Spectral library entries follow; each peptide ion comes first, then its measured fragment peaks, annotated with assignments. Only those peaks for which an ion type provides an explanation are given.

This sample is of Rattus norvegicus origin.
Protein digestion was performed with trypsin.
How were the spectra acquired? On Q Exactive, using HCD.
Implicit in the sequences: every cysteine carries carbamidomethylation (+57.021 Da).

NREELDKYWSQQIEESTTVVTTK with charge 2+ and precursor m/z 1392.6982
1) 248.160 (int. 163) "y2"
2) 349.208 (int. 386) "y3"
3) 448.277 (int. 539) "y4"
4) 529.239 (int. 182) "b4"
5) 547.343 (int. 116) "y5"
6) 642.314 (int. 105) "b5"
7) 648.394 (int. 113) "y6"
8) 757.346 (int. 1000) "b6"
9) 836.472 (int. 197) "y8"
10) 885.439 (int. 245) "b7"
11) 965.526 (int. 125) "y9"
12) 1048.502 (int. 96) "b8"
13) 1094.549 (int. 187) "y10"
14) 1169.063 (int. 110) "b19++"
15) 1218.574 (int. 162) "b20++"
16) 1234.585 (int. 307) "b9"
17) 1269.100 (int. 137) "b21++"
18) 1321.610 (int. 123) "b10"
19) 1335.684 (int. 118) "y12"
20) 1449.662 (int. 115) "b11"
21) 1550.771 (int. 165) "y14"
22) 1690.787 (int. 179) "b13"
23) 1819.833 (int. 130) "b14"
24) 2028.033 (int. 410) "y17"
25) 2337.102 (int. 205) "b19"
26) 2436.149 (int. 116) "b20"
Assignment confidence: highly likely

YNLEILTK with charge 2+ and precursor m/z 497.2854
1) 147.113 (int. 846) "y1"
2) 230.151 (int. 277) "y2-H2O"
3) 248.161 (int. 1000) "y2"
4) 261.087 (int. 404) "b2-NH3"
5) 278.114 (int. 807) "b2"
6) 356.216 (int. 352) "internal-LEI"
7) 357.176 (int. 219) "internal-NLE"
8) 361.244 (int. 612) "y3"
9) 474.327 (int. 546) "y4"
10) 603.370 (int. 435) "y5"
11) 716.454 (int. 950) "y6"
12) 813.474 (int. 259) "y7-NH3"
13) 830.497 (int. 685) "y7"
Assignment confidence: almost certain